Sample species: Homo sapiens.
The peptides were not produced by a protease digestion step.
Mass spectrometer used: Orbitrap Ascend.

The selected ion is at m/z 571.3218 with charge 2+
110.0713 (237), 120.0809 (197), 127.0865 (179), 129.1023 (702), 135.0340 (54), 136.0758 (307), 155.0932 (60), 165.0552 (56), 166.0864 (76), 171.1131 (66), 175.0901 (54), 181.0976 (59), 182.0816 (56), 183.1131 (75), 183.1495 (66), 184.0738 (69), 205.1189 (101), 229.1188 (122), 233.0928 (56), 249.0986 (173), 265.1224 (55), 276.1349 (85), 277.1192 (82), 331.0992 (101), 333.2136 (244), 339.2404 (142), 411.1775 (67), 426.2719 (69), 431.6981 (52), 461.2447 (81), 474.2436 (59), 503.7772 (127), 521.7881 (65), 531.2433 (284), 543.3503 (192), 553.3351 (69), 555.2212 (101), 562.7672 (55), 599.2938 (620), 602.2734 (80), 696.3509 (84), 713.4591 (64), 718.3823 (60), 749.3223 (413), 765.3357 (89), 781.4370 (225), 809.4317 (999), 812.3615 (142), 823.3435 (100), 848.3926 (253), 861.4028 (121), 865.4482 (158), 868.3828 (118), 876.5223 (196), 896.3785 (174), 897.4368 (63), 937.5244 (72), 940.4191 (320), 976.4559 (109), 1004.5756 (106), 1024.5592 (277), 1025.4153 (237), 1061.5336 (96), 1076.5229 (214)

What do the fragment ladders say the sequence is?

Charge 2+ and m/z 571.3218 put the neutral mass of the precursor at 1140.629 Da.

y series | from C-terminus | start H2O + H+ (19.018):
y2 205.1189: +186.1011 = perhaps S + V (order unknown)
y3 333.2136: +128.0947 = K
y5 543.3503: +210.1367 = perhaps L/I + P (order unknown)
y7 713.4591: +170.1088 = perhaps A + V, or G + L/I (order unknown)
y8 876.5223: +163.0632 = Y
y9 1004.5756: +128.0533 = Q
How far from the last y ion to MH+? 137.06 = H

The b-ion series, read from the N-terminus, with a start of 1.007 (one proton):
b(n) 599.2938: +598.2865 = unidentified residues
b(n) 696.3509: +97.0571 = P
b(n) 809.4317: +113.0808 = L/I
b(n) 937.5244: +128.0927 = K
b(n) 1024.5592: +87.0348 = S
Subtract the last b ion from the whole peptide (MH+, less water): 99.07 = V

The steps fix HQY<gap 170.1088>PLKSV, where a mass stands for residues that they leave open. Mass does not tell L from I, so L stands for either.

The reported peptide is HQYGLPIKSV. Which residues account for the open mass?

- GL: calculated 170.106, observed 170.1088
The whole peptide comes to 1140.629 Da, against 1140.629 measured.

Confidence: confident
Peak identities:
- imm(H), 110.07
- imm(Y), 136.08
- y2, 205.12
- b2-17, 249.10
- y3, 333.21
- internal PIK, 339.24
- b3-18, 411.18
- internal PIKS, 426.27
- b9-18^2+, 503.78
- y5, 543.35
- b5, 599.29
- b6, 696.35
- y7, 713.46
- a7, 781.44
- b7, 809.43
- y8, 876.52
- b8, 937.52
- y9, 1004.58
- b9, 1024.56